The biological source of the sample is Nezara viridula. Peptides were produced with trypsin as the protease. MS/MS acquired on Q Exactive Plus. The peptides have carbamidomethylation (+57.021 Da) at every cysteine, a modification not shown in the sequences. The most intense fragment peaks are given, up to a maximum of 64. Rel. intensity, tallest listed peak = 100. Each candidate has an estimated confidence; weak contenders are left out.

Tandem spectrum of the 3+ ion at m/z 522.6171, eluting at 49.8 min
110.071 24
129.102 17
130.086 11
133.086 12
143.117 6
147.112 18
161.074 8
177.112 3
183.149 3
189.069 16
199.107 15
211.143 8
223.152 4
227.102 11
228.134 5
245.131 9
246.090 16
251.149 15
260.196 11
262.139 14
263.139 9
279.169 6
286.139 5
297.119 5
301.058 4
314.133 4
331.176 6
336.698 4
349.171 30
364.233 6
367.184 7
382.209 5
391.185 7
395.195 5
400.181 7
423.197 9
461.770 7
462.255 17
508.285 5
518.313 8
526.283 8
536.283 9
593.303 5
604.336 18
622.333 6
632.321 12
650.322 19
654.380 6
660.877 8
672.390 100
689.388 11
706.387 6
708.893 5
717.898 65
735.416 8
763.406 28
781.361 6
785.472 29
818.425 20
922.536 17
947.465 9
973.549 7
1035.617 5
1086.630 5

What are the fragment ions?
y1+ 147.112; y2+ 262.139; y3+ 349.171; y4+ 462.255; y6+ 672.390; y6++ 336.698; y7+ 785.472; y8+ 922.536; y8++ 461.770; y9+ 1035.617; y9++ 518.313; y11++ 604.336; y12++ 660.877; y13++ 689.388; y14++ 717.898; b2+ 189.069; b3+ 246.090; b8+ 781.361; b8++ 391.185; y1-H2O+ 129.102; y1-NH3+ 130.086; y5-H2O++ 279.169; y6-H2O+ 654.380; y14-H2O++ 708.893; a2+ 161.074; internal IP-CO 183.149; internal IP 211.143; internal LH-CO 223.152; internal GGL 228.134; internal LH 251.149; internal LGD 286.139; internal LHI 364.233; internal GDLH 423.197; internal PLLSD 526.283; imm. H 110.071

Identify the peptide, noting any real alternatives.
MGGLGDLHIPLLSDK (prob. 99%)

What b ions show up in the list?
b2, b3 and b8.

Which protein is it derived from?
thioredoxin-dependent peroxiredoxin (NEZAVI_LOCUS12625, A0A9P0HLF2), residues 91 to 105.

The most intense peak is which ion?
The ion y6+ accounts for m/z 672.390: the last 6 residues (PLLSDK), charge 1+.